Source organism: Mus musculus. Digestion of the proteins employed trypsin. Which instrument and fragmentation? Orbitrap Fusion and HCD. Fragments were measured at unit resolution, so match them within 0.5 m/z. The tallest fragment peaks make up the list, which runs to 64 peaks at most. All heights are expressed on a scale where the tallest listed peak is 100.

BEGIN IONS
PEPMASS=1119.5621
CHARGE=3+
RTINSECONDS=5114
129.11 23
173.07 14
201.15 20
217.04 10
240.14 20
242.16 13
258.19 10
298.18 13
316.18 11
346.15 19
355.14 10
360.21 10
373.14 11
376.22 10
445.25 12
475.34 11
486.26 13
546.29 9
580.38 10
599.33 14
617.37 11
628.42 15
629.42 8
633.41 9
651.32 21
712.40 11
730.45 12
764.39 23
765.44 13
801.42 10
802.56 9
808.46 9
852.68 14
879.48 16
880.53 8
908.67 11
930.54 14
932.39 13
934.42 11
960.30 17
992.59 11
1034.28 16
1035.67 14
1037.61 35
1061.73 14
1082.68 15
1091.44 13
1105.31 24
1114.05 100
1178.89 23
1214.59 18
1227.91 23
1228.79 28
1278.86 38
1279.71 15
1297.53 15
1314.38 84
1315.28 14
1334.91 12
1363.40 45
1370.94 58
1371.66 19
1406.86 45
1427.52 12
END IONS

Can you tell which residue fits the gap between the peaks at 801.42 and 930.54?
The gap is 129.12, which matches glutamate (E), residue mass 129.04.

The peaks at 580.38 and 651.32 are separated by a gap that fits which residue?
The match is alanine (A): gap 70.94, residue mass 71.04.

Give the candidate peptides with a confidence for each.
EKDMLLAEAFSLKQQMEEKDLDIAGFTQK (0.99)

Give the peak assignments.
1314.38: y23^2
1370.94: y24^2
1278.86: y22^2
1105.31: y19^2
129.11: y1-18
764.39: y7
1178.89: y20^2
651.32: y6
240.14: b2-18
1214.59: y21^2
879.48: y8
1297.53: b22^2
599.33: b5-18
930.54: b8
1061.73: y18^2 or b18^2
486.26: b4-18
765.44: y7 13C
1427.52: y25^2
730.45: b6
712.40: b6-18
617.37: b5
373.14: b3
992.59: y9
258.19: b2
580.38: y5
376.22: y3
355.14: b3-18
801.42: b7
633.41: y6-18
880.53: y8 13C

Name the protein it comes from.
Unconventional myosin-XVIIIa (Myo18a, Q9JMH9), residues 1483 to 1511.

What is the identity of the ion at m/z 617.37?
m/z 617.37 is assigned as b5, that is, the first 5 residues (EKDML), charge 1+.

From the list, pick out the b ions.
b2, b3, b5, b6, b7, b8 and b22.